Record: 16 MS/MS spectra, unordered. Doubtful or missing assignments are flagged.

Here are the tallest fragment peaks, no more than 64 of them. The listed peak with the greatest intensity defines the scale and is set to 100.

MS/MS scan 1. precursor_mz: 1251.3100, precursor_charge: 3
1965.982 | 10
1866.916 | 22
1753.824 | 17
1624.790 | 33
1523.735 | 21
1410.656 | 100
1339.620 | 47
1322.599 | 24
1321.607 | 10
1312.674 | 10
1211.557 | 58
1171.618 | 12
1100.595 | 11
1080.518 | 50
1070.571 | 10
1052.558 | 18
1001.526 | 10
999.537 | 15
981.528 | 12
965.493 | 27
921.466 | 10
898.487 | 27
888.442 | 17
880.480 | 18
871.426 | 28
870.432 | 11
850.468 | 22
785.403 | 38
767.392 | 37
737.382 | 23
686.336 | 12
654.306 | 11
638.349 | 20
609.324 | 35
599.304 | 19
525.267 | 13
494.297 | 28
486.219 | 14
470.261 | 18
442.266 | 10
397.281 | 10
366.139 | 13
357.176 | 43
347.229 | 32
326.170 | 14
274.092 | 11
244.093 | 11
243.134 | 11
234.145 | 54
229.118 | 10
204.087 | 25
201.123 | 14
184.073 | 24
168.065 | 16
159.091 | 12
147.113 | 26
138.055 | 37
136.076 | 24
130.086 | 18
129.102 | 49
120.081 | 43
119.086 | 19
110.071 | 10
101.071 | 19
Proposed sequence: LDQIESVITATSANTQLVLETLAQMDDLQDFLSK with an M+1 precursor
Est. probability: 0.85
Cleavages seen: 27 of 33
Species: Homo sapiens
Neutral mass: 3750.908 Da (M+1 peak)
Fragment assignments: 101.071 imm(Q) | 120.081 imm(F) | 129.102 y1-H2O | 130.086 y1-NH3 | 147.113 y1 | 201.123 a2 | 229.118 b2 | 234.145 y2 | 243.134 IE internal | 244.093 DQ internal | 347.229 y3 | 357.176 b3 | 442.266 a4 | 470.261 b4 | 486.219 DQIE internal | 494.297 y4 | 599.304 b5 | 609.324 y5 | 686.336 b6 | 737.382 y6 | 767.392 b7-H2O | 785.403 b7 | 850.468 y7 | 880.480 b8-H2O | 898.487 b8 | 965.493 y8 | 981.528 b9-H2O | 999.537 b9 | 1052.558 b10-H2O | 1070.571 b10 | 1080.518 y9 | 1171.618 b11 | 1211.557 y10 | 1312.674 b13-NH3 | 1321.607 y11-H2O | 1322.599 y11-NH3 | 1339.620 y11 | 1410.656 y12 | 1523.735 y13 | 1624.790 y14 | 1753.824 y15 | 1866.916 y16 | 1965.982 y17

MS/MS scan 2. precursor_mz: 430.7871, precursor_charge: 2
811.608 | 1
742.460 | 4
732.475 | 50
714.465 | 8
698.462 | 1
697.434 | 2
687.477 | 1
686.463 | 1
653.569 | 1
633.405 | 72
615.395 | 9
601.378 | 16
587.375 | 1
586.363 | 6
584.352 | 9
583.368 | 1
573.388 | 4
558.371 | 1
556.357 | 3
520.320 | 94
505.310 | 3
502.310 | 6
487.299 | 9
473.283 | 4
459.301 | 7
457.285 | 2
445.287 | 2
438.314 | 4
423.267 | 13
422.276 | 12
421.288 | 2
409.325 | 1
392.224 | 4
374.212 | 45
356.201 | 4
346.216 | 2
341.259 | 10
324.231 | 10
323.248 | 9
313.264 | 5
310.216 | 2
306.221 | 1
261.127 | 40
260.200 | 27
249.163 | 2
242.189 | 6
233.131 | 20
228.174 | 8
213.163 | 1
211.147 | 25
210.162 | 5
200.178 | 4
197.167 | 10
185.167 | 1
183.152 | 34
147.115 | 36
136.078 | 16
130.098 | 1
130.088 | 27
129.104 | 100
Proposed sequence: KVLPYLK
Est. probability: 0.99
Cleavages seen: 6 of 6
Species: Homo sapiens
Neutral mass: 859.560 Da
Fragment assignments: 129.104 y1-H2O | 130.088 y1-NH3 | 136.078 imm(Y) | 147.115 y1 | 185.167 VL-CO internal | 200.178 a2 | 210.162 b2-H2O | 211.147 b2-NH3 | 213.163 VL internal | 228.174 b2 | 233.131 PY-CO internal | 242.189 y2-H2O | 260.200 y2 | 261.127 PY internal | 310.216 VLP internal | 313.264 a3 | 323.248 b3-H2O | 324.231 b3-NH3 | 341.259 b3 | 374.212 LPY internal | 421.288 b4-NH3 | 422.276 parent-NH3 2+ | 423.267 y3 | 438.314 b4 | 473.283 VLPY internal | 487.299 LPYL internal | 502.310 y4-H2O | 520.320 y4 | 583.368 b5-H2O | 584.352 b5-NH3 | 601.378 b5 | 633.405 y5 | 697.434 b6-NH3 | 714.465 b6 | 732.475 y6

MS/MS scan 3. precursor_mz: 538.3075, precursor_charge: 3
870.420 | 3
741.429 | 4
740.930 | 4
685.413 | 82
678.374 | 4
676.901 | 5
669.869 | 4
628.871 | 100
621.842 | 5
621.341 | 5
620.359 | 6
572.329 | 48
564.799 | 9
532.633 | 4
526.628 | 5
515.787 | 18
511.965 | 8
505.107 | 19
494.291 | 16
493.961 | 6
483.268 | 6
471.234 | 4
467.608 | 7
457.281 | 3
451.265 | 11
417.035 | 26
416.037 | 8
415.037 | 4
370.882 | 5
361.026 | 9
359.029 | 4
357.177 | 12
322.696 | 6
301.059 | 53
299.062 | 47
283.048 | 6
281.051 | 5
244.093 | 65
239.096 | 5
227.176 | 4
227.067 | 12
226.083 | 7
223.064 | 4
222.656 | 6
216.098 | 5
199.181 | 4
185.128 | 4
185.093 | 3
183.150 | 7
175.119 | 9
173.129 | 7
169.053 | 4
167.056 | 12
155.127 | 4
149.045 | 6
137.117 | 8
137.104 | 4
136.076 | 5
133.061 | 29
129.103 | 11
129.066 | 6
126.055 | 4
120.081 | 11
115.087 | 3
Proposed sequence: DQILLEKEAELRR
Est. probability: 0.99
Cleavages seen: 8 of 12
Species: Homo sapiens
Neutral mass: 1611.901 Da
Fragment assignments: 175.119 y1 | 199.181 IL-CO internal | 216.098 a2 | 222.656 y3 2+ | 226.083 b2-H2O | 227.067 b2-NH3 | 227.176 IL internal | 244.093 b2 | 322.696 y5 2+ | 357.177 b3 | 451.265 y7 2+ | 457.281 y11 3+ | 515.787 y8 2+ | 532.633 parent-NH3 3+ | 572.329 y9 2+ | 620.359 y10-NH3 2+ | 628.871 y10 2+ | 676.901 y11-NH3 2+ | 685.413 y11 2+ | 740.930 y12-NH3 2+ | 741.429 y12-NH3 2+ M+1

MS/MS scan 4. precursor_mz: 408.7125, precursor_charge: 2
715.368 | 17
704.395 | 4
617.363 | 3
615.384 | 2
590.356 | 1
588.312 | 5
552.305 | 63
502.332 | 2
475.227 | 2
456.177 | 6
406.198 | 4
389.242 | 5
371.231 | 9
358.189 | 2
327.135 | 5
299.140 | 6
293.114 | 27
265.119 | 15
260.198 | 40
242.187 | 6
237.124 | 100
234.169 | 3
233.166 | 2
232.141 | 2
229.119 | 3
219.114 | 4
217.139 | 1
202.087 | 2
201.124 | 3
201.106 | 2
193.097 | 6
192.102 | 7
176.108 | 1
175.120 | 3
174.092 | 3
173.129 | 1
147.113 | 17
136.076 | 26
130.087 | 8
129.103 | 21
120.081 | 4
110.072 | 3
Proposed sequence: TYYELK
Est. probability: 0.99
Cleavages seen: 5 of 5
Species: Homo sapiens
Neutral mass: 815.410 Da
Fragment assignments: 129.103 y1-H2O | 130.087 y1-NH3 | 136.076 imm(Y) | 147.113 y1 | 237.124 a2 | 242.187 y2-H2O | 260.198 y2 | 265.119 b2 | 293.114 YE internal | 299.140 YY-CO internal | 327.135 YY internal | 358.189 y5 2+ | 371.231 y3-H2O | 389.242 y3 | 406.198 YEL internal | 456.177 YYE internal | 552.305 y4 | 715.368 y5

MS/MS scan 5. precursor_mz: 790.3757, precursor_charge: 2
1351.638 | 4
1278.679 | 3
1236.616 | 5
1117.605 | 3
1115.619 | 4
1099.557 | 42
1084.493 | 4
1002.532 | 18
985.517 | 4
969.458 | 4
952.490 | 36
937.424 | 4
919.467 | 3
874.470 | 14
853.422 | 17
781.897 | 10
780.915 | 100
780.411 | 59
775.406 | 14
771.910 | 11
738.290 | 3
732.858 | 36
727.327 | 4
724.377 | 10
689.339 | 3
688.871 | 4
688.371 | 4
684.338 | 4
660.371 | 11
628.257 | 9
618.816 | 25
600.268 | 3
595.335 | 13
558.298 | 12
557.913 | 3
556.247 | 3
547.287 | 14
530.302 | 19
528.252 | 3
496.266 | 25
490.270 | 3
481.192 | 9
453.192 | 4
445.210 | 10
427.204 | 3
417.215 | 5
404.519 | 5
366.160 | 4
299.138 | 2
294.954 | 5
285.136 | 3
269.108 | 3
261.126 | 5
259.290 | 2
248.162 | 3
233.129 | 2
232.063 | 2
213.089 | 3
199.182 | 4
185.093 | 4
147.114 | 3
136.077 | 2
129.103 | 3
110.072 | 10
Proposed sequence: DPMHFVEEVPHSR
Est. probability: 0.99
Cleavages seen: 9 of 12
Species: Homo sapiens
Neutral mass: 1578.737 Da
Fragment assignments: 110.072 imm(H) | 185.093 a2 | 213.089 b2 | 366.160 PMH internal | 453.192 a4 | 481.192 b4 | 496.266 y4 | 595.335 y5 | 618.816 y10 2+ | 628.257 b5 | 684.338 y11 2+ | 724.377 y6 | 727.327 b6 | 732.858 y12 2+ | 853.422 y7 | 952.490 y8 | 1084.493 b9 | 1099.557 y9 | 1236.616 y10

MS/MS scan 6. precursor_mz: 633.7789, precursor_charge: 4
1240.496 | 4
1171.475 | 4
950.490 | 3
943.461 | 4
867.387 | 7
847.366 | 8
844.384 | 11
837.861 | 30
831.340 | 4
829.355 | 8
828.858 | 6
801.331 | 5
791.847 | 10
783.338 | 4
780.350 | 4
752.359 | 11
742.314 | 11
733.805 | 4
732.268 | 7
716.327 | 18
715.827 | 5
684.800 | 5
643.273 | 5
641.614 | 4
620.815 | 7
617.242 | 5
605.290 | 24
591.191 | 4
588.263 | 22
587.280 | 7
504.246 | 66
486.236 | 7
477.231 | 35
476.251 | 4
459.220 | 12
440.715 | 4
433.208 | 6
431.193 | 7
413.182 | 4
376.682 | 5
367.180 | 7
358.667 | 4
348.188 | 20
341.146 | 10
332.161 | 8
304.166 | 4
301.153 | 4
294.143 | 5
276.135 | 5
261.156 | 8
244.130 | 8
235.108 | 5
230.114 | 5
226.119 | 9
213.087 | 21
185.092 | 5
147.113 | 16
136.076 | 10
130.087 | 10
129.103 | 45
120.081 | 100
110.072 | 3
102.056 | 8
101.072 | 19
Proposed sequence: (ac)-M(ox)FTTAPDQVDKEDEDFQESNK
Est. probability: 0.90
Cleavages seen: 12 of 20
Species: Homo sapiens
Neutral mass: 2531.086 Da
Fragment assignments: 101.072 imm(Q) | 102.056 imm(E) | 120.081 imm(F) | 129.103 y1-H2O | 130.087 y1-NH3 | 147.113 y1 | 185.092 PD-CO internal | 213.087 PD internal | 230.114 y4-H2O 2+ | 244.130 y2-NH3 | 261.156 y2 | 276.135 FQ internal | 294.143 y5-H2O 2+ | 341.146 PDQ internal | 348.188 y3 | 376.682 y6 2+ | 459.220 y4-H2O | 477.231 y4 | 587.280 y5-H2O | 588.263 y5-NH3 | 605.290 y5 | 641.614 y16 3+ | 684.800 y11 2+ | 733.805 y12-NH3 2+ | 742.314 y12 2+ | 752.359 y6 | 783.338 y13-NH3 2+ | 791.847 y13 2+ | 847.366 y14-NH3 2+ | 867.387 y7 | 1240.496 y10

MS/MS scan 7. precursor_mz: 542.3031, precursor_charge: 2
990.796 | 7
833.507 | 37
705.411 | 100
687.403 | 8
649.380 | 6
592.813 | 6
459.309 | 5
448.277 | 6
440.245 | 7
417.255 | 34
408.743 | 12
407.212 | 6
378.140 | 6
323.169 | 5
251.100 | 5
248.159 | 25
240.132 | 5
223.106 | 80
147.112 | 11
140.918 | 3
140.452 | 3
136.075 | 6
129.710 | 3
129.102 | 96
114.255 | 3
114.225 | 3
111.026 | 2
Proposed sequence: SYKGTVSITK
Est. probability: 0.99
Cleavages seen: 5 of 9
Species: Homo sapiens
Neutral mass: 1082.592 Da
Fragment assignments: 129.102 y1-H2O | 136.075 imm(Y) | 147.112 y1 | 223.106 a2 | 248.159 y2 | 251.100 b2 | 408.743 y8-NH3 2+ | 417.255 y8 2+ | 448.277 y4 | 687.403 y7-H2O | 705.411 y7 | 833.507 y8

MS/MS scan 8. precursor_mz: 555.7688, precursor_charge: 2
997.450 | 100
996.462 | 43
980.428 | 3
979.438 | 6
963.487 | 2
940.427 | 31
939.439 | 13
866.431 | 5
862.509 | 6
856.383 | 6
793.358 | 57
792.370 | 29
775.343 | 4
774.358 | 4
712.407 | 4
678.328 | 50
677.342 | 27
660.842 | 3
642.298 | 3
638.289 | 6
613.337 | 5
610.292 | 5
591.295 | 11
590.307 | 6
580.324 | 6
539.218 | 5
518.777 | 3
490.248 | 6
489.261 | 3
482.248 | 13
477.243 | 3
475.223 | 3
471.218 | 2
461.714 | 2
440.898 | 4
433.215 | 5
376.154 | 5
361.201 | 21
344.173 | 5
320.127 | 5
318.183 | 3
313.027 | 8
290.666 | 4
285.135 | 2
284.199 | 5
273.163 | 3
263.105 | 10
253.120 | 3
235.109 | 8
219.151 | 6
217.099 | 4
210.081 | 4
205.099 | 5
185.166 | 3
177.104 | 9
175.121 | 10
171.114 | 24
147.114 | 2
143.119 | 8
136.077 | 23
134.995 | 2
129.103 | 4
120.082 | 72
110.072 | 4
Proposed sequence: IGFDSTQ(deam)WR
Est. probability: 0.99
Cleavages seen: 8 of 8
Species: Homo sapiens
Neutral mass: 1109.523 Da
Fragment assignments: 120.082 imm(F) | 143.119 a2 | 171.114 b2 | 175.121 y1 | 177.104 GF-CO internal | 205.099 GF internal | 235.109 FD-CO internal | 263.105 FD internal | 318.183 b3 | 320.127 GFD internal | 344.173 y2-NH3 | 361.201 y2 | 433.215 b4 | 461.714 y7-H2O 2+ | 490.248 y3 | 591.295 y4 | 678.328 y5 | 775.343 y6-H2O | 793.358 y6 | 940.427 y7 | 979.438 y8-H2O | 980.428 y8-NH3 | 997.450 y8

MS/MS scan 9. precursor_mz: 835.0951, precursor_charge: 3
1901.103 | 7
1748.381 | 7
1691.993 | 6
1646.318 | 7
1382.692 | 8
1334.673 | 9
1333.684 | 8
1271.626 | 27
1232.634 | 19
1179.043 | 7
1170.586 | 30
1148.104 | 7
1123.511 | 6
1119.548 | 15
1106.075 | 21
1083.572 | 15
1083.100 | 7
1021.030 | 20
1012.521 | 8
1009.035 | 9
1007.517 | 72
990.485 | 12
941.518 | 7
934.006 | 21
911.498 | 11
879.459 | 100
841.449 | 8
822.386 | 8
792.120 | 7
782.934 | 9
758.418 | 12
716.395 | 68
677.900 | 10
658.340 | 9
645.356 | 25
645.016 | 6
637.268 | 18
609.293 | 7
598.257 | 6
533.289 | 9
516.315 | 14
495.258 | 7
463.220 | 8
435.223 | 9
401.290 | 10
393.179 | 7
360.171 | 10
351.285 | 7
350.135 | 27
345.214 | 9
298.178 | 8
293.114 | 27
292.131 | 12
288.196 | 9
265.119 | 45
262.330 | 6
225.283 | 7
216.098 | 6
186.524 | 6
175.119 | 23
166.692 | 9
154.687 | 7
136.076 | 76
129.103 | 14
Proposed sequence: YEGLMGK(carb)PSILTYQYAEDLIR
Est. probability: 0.75
Also possible: (carb)-YEGLMGKPSILTYQYAEDLIR - 0.25
The site of the modification is ambiguous.
Species: Homo sapiens
Neutral mass: 2502.263 Da
Fragment assignments, taking the likeliest candidate: 136.076 imm(Y) | 175.119 y1 | 265.119 a2 | 292.131 YQ internal | 293.114 b2 | 298.178 PSI internal | 350.135 b3 | 360.171 MGK(carb) internal | 393.179 TYQ internal | 401.290 y3 | 435.223 a4 | 463.220 b4 | 495.258 y8-H2O 2+ | 516.315 y4 | 645.356 y5 | 658.340 b12-H2O 2+ | 716.395 y6 | 822.386 b7 | 841.449 y14 2+ | 879.459 y7 | 990.485 y8-NH3 | 1007.517 y8 | 1012.521 y17-NH3 2+ | 1021.030 y17 2+ | 1106.075 y19 2+ | 1119.548 b10 | 1170.586 y9 | 1232.634 b11 | 1271.626 y10 | 1333.684 b12

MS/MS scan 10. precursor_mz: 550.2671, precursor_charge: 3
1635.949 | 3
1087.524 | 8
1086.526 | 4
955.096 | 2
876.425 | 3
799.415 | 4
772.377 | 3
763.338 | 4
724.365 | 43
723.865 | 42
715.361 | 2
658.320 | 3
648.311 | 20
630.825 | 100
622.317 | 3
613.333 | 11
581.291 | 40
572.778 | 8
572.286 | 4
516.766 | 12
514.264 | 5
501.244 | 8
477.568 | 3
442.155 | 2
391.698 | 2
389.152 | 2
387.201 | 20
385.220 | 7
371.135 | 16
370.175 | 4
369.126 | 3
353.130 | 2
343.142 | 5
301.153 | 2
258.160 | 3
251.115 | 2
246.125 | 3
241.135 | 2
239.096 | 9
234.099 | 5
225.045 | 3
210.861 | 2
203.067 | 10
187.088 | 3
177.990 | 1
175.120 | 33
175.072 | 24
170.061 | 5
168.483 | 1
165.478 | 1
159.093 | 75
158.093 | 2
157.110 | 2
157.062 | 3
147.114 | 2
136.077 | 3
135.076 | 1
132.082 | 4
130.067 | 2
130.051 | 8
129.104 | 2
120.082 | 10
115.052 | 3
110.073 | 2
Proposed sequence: DSWVERLDFNPDR
Est. probability: 0.99
Cleavages seen: 10 of 12
Species: Homo sapiens
Neutral mass: 1647.779 Da
Fragment assignments: 120.082 imm(F) | 157.110 y1-H2O | 158.093 y1-NH3 | 159.093 imm(W) | 175.072 a2 | 175.120 y1 | 203.067 b2 | 370.175 y3-NH3 | 371.135 b3-H2O | 385.220 VER internal | 387.201 y3 | 389.152 b3 | 501.244 y4 | 514.264 ERLD internal | 516.766 y8 2+ | 572.286 y9-H2O 2+ | 572.778 y9-NH3 2+ | 581.291 y9 2+ | 622.317 y10-NH3 2+ | 630.825 y10 2+ | 648.311 y5 | 715.361 y11-NH3 2+ | 723.865 y11 2+ | 724.365 y11 2+ M+1 | 763.338 y6 | 876.425 y7

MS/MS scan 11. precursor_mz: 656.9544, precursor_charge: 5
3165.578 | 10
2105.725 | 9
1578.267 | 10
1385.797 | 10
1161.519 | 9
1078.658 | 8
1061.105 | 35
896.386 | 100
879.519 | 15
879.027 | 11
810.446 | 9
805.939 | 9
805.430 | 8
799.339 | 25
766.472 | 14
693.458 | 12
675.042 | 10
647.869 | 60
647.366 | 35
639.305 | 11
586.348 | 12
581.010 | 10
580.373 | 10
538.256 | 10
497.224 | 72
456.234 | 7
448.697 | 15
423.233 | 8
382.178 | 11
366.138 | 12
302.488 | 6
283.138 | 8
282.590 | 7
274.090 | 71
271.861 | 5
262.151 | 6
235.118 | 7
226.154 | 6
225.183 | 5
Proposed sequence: PKLLQLPLGFLYVHHTYVPAPPC(cam)TDFTR
Est. probability: 0.90
Cleavages seen: 11 of 27
Species: Homo sapiens
Neutral mass: 3279.736 Da
Fragment assignments: 226.154 b2 | 423.233 y3 | 448.697 y7 2+ | 497.224 y8 2+ | 538.256 y4 | 580.373 b5 | 586.348 b15 3+ | 639.305 y5 | 693.458 b6 | 799.339 y6 | 879.027 b15 2+ | 896.386 y7 | 1161.519 y10

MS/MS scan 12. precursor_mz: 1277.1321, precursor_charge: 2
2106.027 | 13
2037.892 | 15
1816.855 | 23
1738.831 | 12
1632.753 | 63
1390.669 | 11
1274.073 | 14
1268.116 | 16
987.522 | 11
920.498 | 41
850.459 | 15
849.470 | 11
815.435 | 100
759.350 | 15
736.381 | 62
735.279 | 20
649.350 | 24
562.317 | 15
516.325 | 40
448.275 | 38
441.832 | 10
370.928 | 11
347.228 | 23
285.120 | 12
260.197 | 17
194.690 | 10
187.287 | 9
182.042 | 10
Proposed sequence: VLFRPSDTANSSNQDALSSNTSLK with an M+1 precursor
Est. probability: 0.90
Cleavages seen: 11 of 23
Species: Homo sapiens
Neutral mass: 2552.250 Da (M+1 peak)
Fragment assignments: 260.197 y2 | 347.228 y3 | 448.275 y4 | 516.325 b4 | 562.317 y5 | 649.350 y6 | 736.381 y7 | 815.435 b7 | 849.470 y8 | 920.498 y9 | 987.522 b9 | 1268.116 parent-NH3 2+ | 1632.753 b15 | 1816.855 b17

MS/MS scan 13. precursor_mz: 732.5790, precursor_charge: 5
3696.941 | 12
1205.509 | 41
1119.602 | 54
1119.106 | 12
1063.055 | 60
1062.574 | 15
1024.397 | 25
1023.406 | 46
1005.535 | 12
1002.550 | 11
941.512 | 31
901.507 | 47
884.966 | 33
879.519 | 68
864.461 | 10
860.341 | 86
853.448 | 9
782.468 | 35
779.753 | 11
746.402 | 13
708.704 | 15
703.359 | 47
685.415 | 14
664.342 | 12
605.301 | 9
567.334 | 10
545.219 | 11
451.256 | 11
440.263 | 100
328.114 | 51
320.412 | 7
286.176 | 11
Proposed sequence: RMPC(cam)AEDYLSVVLNQLC(cam)VLHEKTPVSDRVTK with an M+1 precursor
Est. probability: 0.90
Cleavages seen: 9 of 30
Species: Homo sapiens
Neutral mass: 3657.859 Da (M+1 peak)
Fragment assignments: 286.176 SVV internal | 451.256 y8 2+ | 708.704 y18 3+ | 746.402 y19 3+ | 860.341 b7 | 884.966 y15 2+ | 901.507 y8 | 941.512 y16 2+ | 1002.550 y9 | 1005.535 y17 2+ | 1023.406 b8 | 1062.574 y18 2+ | 1119.106 y19 2+ | 1119.602 y19 2+ M+1 | 1205.509 b10-H2O

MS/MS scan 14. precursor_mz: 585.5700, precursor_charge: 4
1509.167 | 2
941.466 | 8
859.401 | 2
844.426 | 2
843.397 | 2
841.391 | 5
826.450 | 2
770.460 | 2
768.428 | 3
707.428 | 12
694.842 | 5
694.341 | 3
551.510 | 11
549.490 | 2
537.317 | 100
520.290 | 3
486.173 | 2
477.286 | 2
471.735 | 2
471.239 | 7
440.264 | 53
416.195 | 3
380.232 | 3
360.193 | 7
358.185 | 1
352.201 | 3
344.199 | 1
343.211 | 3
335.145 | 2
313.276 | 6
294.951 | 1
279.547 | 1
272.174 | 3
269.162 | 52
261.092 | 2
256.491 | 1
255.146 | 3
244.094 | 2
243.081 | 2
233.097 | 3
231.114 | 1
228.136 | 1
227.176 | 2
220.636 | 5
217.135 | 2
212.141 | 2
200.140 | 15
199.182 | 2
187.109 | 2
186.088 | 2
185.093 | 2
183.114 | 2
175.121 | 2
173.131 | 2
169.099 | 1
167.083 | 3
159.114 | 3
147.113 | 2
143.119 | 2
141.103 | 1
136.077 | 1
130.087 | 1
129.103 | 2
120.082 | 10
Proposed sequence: EMAGDNKLLGQ(deam)FTLIGIPPAPR
Est. probability: 0.85
Cleavages seen: 8 of 21
Species: Homo sapiens
Neutral mass: 2338.251 Da
Fragment assignments: 120.082 imm(F) | 141.103 PA-CO internal | 169.099 PA internal | 175.121 y1 | 199.182 LL-CO internal | 220.636 y4 2+ | 227.176 LL internal | 233.097 a2 | 243.081 b2-H2O | 244.094 AGD internal | 255.146 y2-NH3 | 261.092 b2 | 269.162 y5 2+ | 272.174 y2 | 343.211 y3 | 440.264 y4 | 486.173 b5-H2O | 520.290 y5-NH3 | 537.317 y5 | 707.428 y7 | 841.391 b8-H2O | 859.401 b8

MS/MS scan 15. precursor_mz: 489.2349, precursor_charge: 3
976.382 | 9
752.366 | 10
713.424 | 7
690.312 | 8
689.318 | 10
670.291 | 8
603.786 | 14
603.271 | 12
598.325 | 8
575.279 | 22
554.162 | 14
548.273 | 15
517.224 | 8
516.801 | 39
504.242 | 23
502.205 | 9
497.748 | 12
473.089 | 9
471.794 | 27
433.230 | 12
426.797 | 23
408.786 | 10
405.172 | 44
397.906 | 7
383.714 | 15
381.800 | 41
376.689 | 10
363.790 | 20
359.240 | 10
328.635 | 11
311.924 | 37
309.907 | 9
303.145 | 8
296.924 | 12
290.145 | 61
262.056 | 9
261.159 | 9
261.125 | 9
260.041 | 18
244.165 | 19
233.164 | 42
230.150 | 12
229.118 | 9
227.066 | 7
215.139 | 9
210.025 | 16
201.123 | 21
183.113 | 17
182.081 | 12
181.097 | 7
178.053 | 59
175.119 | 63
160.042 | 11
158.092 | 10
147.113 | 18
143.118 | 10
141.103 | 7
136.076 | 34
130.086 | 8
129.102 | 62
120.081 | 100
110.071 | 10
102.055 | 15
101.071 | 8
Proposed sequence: FLTKGDN(deam)NAVDDR
Est. probability: 0.70
Also possible: FLTKGDNN(deam)AVDDR - 0.25
The site of the modification is ambiguous.
Neutral mass: 1464.683 Da
Fragment assignments, taking the likeliest candidate: 120.081 imm(F) | 158.092 y1-NH3 | 175.119 y1 | 233.164 a2 | 261.159 b2 | 290.145 y2 | 405.172 y3 | 504.242 y4 | 575.279 y5 | 603.271 y11 2+ | 689.318 y6

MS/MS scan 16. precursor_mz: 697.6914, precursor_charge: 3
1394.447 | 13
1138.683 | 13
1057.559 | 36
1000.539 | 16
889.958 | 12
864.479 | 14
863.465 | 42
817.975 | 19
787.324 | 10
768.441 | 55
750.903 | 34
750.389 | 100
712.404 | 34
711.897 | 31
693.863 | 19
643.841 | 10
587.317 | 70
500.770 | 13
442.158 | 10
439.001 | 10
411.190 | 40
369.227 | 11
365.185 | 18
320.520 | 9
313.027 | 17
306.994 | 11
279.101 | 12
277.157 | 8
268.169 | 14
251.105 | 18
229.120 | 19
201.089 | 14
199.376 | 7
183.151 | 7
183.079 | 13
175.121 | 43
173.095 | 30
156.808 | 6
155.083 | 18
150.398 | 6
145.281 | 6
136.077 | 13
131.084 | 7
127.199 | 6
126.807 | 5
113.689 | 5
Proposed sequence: EAIDYLTVEGHIYPTVDR
Est. probability: 0.90
Cleavages seen: 8 of 17
Species: Homo sapiens
Neutral mass: 2090.052 Da
Fragment assignments: 136.077 imm(Y) | 173.095 a2 | 175.121 y1 | 183.079 b2-H2O | 201.089 b2 | 229.120 ID internal | 251.105 DY-CO internal | 277.157 YL internal | 279.101 DY internal | 411.190 b4-H2O | 500.770 y8 2+ | 587.317 y5 | 693.863 y12 2+ | 750.389 y6 | 863.465 y7 | 1000.539 y8 | 1057.559 y9

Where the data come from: Source species: Homo sapiens. Proteins were cut into peptides with trypsin. MS2 fragmentation method: HCD.